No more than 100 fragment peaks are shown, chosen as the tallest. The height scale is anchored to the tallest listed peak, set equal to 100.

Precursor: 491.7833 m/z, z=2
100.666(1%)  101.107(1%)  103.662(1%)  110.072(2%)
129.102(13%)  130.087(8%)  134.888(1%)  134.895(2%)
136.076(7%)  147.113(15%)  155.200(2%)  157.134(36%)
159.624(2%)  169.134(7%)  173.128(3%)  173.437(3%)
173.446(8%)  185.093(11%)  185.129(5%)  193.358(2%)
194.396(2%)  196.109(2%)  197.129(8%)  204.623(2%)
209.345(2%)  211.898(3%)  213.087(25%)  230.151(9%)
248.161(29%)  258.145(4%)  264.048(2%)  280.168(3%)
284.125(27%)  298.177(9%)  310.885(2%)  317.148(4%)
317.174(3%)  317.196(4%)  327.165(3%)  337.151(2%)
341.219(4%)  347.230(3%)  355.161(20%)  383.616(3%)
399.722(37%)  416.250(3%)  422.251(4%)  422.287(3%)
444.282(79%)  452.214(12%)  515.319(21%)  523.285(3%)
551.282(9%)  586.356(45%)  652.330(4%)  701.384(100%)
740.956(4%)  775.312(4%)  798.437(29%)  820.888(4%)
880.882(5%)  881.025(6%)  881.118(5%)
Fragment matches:
- y(1), 147.11
- y(2), 248.16
- y(3), 347.23
- y(4), 444.28
- y(5), 515.32
- y(6), 586.36
- y(7), 701.38
- y(8), 798.44
- y(8)²⁺, 399.72
- b(2), 185.13
- y(1)-H2O, 129.10
- y(1)-NH3, 130.09
- y(2)-H2O, 230.15
- a(2), 157.13
- internal-PV-CO, 169.13
- internal-PD-CO, 185.09
- internal-PV, 197.13
- internal-PD, 213.09
- internal-PVT-H2O, 280.17
- internal-PDA, 284.13
- internal-PVT, 298.18
- internal-PDAA, 355.16
- internal-PDAAP, 452.21
- internal-PDAAPV, 551.28
- imm K, 101.11
Leading candidate: ALPDAAPVTK
Estimated confidence: 0.99
PTMs: none; Calculated mass: 981.5495 Da; Mass error: +2.6 ppm; Share of listed intensity explained: 82%; Backbone bonds with an ion: 8 of 9; From protein: Ankyrin repeat and SAM domain-containing protein 6 (ANKS6, Q68DC2); Location: 511-520; Protein's organism: Homo sapiens; Measured neutral mass: 981.552 Da; Order not fixed by the main ion series: A1-L2

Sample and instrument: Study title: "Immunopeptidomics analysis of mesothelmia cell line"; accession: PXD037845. The sample is from Homo sapiens. Protease digestion: not performed. Note that the instrument was Orbitrap Fusion.